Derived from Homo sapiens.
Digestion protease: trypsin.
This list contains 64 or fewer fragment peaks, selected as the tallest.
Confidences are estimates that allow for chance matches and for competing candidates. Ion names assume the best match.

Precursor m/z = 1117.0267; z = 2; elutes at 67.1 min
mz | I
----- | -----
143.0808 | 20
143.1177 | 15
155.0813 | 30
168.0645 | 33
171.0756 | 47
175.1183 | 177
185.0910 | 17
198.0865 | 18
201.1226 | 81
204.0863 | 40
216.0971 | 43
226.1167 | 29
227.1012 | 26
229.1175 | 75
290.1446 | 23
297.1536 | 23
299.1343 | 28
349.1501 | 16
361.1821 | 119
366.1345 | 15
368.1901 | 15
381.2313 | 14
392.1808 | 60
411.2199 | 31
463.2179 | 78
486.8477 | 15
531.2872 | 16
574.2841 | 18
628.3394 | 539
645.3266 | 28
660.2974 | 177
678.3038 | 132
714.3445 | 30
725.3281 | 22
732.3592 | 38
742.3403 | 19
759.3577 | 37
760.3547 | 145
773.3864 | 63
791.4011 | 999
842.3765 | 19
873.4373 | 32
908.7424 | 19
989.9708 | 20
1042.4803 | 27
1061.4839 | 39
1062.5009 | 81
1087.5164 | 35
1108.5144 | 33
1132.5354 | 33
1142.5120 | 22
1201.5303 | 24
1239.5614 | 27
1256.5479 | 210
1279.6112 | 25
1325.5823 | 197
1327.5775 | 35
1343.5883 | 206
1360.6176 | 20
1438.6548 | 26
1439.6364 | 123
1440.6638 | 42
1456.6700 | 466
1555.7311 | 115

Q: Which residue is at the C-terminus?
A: R, that is, arginine.

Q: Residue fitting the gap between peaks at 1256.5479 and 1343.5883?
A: Taking the difference yields 87.0404, in agreement with serine (S), residue mass 87.0320.

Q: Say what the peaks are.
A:
155.0813,PG internal
175.1183,y1
198.0865,NT-H2O internal
201.1226,a2
216.0971,NT internal
229.1175,b2
290.1446,y2
349.1501,YAN internal
361.1821,y3
392.1808,b3
463.2179,b4
531.2872,y5
628.3394,y6
660.2974,b6-H2O
678.3038,b6
759.3577,b7-H2O
760.3547,b7-NH3
773.3864,y7-H2O
791.4011,y7
873.4373,b8-NH3
1108.5144,parent-NH3²⁺
1142.5120,y10
1256.5479,y12
1279.6112,b13
1325.5823,y13-H2O
1343.5883,y13
1438.6548,y14-H2O
1439.6364,y14-NH3
1456.6700,y14
1555.7311,y15

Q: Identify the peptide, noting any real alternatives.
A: DLYANTVLSGGSTM[Dioxidation]YPGIADR
Match probability: 0.90

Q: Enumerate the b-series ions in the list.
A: b2, b3, b4, b6 and b13.

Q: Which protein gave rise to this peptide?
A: Beta-actin-like protein 2 (ACTBL2, Q562R1), residues 293 to 313.

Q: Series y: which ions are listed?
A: y1, y2, y3, y5, y6, y7, y10, y12, y13, y14 and y15.

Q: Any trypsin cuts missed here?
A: No missed sites.